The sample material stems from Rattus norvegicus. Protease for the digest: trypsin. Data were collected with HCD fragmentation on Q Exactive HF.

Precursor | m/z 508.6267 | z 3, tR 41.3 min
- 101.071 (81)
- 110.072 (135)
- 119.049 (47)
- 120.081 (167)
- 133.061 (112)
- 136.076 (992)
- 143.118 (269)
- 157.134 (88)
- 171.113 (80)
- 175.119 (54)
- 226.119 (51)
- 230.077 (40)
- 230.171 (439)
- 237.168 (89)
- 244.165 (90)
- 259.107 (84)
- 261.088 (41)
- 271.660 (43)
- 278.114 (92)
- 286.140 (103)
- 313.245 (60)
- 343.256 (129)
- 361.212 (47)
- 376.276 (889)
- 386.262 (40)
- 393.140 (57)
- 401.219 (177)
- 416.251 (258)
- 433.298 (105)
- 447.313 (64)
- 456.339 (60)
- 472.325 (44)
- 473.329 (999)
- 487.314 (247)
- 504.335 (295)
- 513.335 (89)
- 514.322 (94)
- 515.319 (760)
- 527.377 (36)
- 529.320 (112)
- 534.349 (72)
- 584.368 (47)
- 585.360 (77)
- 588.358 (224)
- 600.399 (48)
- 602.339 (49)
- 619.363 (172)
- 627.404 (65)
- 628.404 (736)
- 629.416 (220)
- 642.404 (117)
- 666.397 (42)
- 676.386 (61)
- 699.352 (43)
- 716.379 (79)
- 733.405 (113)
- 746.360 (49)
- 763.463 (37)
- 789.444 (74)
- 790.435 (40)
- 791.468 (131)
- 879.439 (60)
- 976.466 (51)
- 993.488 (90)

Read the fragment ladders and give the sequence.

Precursor m/z 508.6267, charge 3+, neutral mass 1522.858 Da.

The y ions, taken from the C-terminus, build up from water plus a proton (19.018):
y1 376.276: +357.258 = K(+229.16)
y2 504.335: +128.059 = Q
y3 619.363: +115.028 = D
y4 733.405: +114.042 = N
MH+ minus the last y ion: 790.46 = an unresolved gap

b ladder, starting at 1.007 for a proton, read from the N-terminus:
b1 416.251: +415.244 = W with the terminal +229.16
b2 515.319: +99.068 = V
b3 628.404: +113.085 = L/I
b4 791.468: +163.064 = Y

The matching peptide is [TMT6plex]-WVIYNDQK[TMT6plex]; 1522.855 Da is its calculated mass. The masses do not tell L from I, so that choice is not read from the ladders.

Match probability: 0.99
Marked peaks:
immonium Q 101.071
immonium Y 136.076
ND internal 230.077
intact tag 230.171
YN internal 278.114
y(1) 376.276
YND internal 393.140
b(1) 416.251
y(2) 504.335
b(2) 515.319
y(3)-NH3 602.339
y(3) 619.363
b(3) 628.404
y(4)-NH3 716.379
y(4) 733.405
b(4) 791.468
y(5)-NH3 879.439